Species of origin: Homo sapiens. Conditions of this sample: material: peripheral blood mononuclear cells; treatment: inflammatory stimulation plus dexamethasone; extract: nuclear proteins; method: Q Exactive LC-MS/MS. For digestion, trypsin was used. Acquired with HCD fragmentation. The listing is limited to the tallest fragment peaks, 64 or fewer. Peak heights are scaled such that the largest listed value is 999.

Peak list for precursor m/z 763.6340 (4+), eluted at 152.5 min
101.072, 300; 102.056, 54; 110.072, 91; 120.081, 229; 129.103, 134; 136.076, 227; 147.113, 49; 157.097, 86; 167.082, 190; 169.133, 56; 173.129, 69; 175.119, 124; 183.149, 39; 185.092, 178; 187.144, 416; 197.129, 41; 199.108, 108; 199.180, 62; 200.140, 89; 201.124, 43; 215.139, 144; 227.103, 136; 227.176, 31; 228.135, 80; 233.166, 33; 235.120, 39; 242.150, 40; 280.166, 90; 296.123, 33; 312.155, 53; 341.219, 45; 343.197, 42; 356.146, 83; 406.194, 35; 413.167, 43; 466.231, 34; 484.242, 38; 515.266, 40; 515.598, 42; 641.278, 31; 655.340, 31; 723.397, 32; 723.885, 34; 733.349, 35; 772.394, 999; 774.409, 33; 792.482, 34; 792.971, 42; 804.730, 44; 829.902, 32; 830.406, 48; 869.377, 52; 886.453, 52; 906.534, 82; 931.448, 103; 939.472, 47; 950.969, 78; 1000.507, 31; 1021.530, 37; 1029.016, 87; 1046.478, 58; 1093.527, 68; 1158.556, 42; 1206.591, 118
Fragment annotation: Q immonium = 101.072, E immonium = 102.056, H immonium = 110.072, internal GV-CO = 129.103, Y immonium = 136.076, internal GV = 157.097, internal PS-H2O = 167.082, internal SL-CO = 173.129, y1 = 175.119, internal PS = 185.092, a2 = 187.144, b2-H2O = 197.129, internal PE-CO = 199.108, internal VQ-CO = 200.140, internal SL = 201.124, b2 = 215.139, internal PE = 227.103, internal VQ = 228.135, internal PH = 235.120, internal LQ = 242.150, b3 = 343.197, internal PEE = 356.146, internal PEEG = 413.167, y12 3+ = 515.266, y12 3+ isotope = 515.598, internal PEEGVE = 641.278, y10 2+ = 655.340, y12 2+ = 772.394, y20 3+ = 804.730, y13 2+ = 829.902, y13 2+ isotope = 830.406, y14 2+ = 886.453, y7 = 939.472, y15 2+ = 950.969, y16 2+ = 1000.507, y17 2+ = 1029.016, y18 2+ = 1093.527, y20 2+ = 1206.591
Putative IDs:
- TLQPSLPEEGVELDPHVRDC[Carbamidomethyl]VQTYIR (99%)
Monoisotopic mass: 3050.5131 Da
Error: -2.0 ppm
Backbone bonds with an ion: 13 of 25
Taxon: Homo sapiens
Neutral mass: 3050.507 Da
Residues whose order the peaks leave open: T1-L2, P4-L6, P7-E8, P15-H16, V17-D19, C20-I25